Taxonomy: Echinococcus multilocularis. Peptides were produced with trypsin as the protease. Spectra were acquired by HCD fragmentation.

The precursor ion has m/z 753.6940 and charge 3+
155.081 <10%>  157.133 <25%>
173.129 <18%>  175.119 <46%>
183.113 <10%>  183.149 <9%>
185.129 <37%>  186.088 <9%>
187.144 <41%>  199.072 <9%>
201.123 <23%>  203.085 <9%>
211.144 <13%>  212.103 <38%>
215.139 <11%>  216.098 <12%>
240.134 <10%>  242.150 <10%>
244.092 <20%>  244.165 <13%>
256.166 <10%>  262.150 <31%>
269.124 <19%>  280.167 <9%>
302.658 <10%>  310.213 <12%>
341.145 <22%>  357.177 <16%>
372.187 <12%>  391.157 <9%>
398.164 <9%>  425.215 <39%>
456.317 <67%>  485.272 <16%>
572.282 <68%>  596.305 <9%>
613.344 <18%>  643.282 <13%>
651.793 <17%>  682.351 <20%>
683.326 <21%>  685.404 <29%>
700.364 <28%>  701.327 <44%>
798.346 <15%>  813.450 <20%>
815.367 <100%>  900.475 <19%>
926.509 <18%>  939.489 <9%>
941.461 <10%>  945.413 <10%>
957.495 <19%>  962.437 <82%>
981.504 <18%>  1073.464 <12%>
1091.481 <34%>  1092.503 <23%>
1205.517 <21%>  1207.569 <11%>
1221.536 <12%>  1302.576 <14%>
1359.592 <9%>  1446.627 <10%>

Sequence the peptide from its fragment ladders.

Precursor m/z = 753.6940, charge = 3+, neutral mass = 2258.060 Da.

y ions, from the C-terminus, starting at water plus a proton (19.018):
y1 175.119: +156.101 = R
y2 262.150: +87.031 = S
y3 425.215: +163.065 = Y
y4 572.282: +147.067 = F
y5 701.327: +129.045 = E
y6 815.367: +114.040 = N
y7 962.437: +147.070 = F
y8 1091.481: +129.044 = E
y9 1205.517: +114.036 = N
y10 1302.576: +97.059 = P
y11 1359.592: +57.016 = G
y12 1446.627: +87.035 = S
Interval from the last y ion to the full peptide (MH+): 812.44 = a gap, not read here

The b series is read from the N-terminus and starts from a proton (1.007):
b 372.187: +371.180 = a gap, not read here
b 485.272: +113.085 = L/I
b 700.364: +215.092 = possibly N + T, or Q + S
b 813.450: +113.086 = L/I
b 900.475: +87.025 = S
b 957.495: +57.020 = G

The steps fix [371.180]L[215.092]LSGPNEFNEFYSR, where a mass stands for residues that they leave open. L is written for L/I.

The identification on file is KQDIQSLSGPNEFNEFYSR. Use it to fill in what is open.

371.180 = KQD (calculated 371.180)
215.092 = QS (calculated 215.091)
Its calculated mass is 2258.060 Da, and the precursor gives 2258.060.

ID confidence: 99%
Peak labels: 175.119 (y1), 262.150 (y2), 425.215 (y3), 572.282 (y4), 701.327 (y5), 815.367 (y6), 962.437 (y7), 1091.481 (y8), 1205.517 (y9), 1302.576 (y10), 651.793 (y10++), 1359.592 (y11), 1446.627 (y12), 372.187 (b3), 485.272 (b4), 700.364 (b6), 813.450 (b7), 900.475 (b8), 957.495 (b9), 798.346 (y6-NH3), 945.413 (y7-NH3), 1073.464 (y8-H2O), 643.282 (y10-NH3++), 240.134 (b2-NH3), 596.305 (b5-NH3), 682.351 (b6-H2O), 939.489 (b9-H2O), 155.081 (int GP), 173.129 (int SL-CO), 183.113 (int SL-H2O), 201.123 (int SL), 212.103 (int PN), 216.098 (int QS), 242.150 (int IQ), 244.092 (int QD), 269.124 (int GPN), 341.145 (int PNE), 357.177 (int QDI)